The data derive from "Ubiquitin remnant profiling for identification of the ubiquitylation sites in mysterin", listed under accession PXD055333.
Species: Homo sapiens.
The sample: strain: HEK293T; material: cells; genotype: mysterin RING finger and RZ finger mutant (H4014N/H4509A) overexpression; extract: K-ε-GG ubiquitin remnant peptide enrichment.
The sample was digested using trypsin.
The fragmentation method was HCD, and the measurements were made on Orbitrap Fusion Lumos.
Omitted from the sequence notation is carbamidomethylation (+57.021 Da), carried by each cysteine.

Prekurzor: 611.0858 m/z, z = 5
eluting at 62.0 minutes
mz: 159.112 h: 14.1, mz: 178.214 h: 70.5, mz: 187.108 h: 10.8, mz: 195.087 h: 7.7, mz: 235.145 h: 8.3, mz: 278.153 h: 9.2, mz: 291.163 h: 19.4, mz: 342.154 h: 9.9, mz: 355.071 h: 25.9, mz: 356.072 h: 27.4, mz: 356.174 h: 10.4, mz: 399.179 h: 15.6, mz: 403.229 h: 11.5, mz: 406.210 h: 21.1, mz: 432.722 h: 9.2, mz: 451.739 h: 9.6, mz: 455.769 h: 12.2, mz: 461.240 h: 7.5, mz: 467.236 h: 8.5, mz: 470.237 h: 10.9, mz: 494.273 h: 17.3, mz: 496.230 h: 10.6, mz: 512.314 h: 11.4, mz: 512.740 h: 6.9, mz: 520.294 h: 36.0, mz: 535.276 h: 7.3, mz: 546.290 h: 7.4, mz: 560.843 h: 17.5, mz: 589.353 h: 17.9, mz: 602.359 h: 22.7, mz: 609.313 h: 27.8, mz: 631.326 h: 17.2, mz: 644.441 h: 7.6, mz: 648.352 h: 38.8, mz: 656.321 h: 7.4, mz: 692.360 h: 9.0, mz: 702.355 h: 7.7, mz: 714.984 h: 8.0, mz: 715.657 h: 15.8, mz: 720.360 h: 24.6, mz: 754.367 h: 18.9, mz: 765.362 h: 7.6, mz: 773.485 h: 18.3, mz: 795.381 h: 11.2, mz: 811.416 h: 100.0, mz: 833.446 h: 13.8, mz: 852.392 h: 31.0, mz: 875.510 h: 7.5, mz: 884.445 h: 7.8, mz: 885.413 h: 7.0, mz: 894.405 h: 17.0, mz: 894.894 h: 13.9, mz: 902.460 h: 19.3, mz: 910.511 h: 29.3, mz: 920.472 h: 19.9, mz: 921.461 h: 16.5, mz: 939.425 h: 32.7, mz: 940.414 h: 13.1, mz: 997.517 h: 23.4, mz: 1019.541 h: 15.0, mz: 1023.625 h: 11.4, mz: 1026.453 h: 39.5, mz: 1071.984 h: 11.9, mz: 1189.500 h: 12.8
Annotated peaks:
494.273,y(4)
852.392,y(8)
939.425,y(9) +S
1026.453,y(10) +S
1189.500,y(11) +Y
894.405,y(16)^2
1071.984,y(19)^2 +AFH
714.984,y(19)^3
195.087,b(2) +GH
342.154,b(3) +F
399.179,b(4) +G
496.230,b(5) +P
609.313,b(6) +I
356.174,internal AFH
Best hit: GHFGPINSVAFHPDGK(+114.04)SYSSGGEDGYVR (fairly confident, 90%)
Modifications: a diglycine remnant of ubiquitin on K16; Elemental formula: C134H191N39O44; Monoisotopic mass: 3050.3907 Da; Mass error: +0.6 ppm; Share of listed intensity explained: 22%; Cleavages seen: 12 of 27; Protein: Eukaryotic translation initiation factor 3 subunit I (EIF3I, Q13347); Residues: 283-310; Protein's organism: Homo sapiens; Neutral mass: 3050.393 Da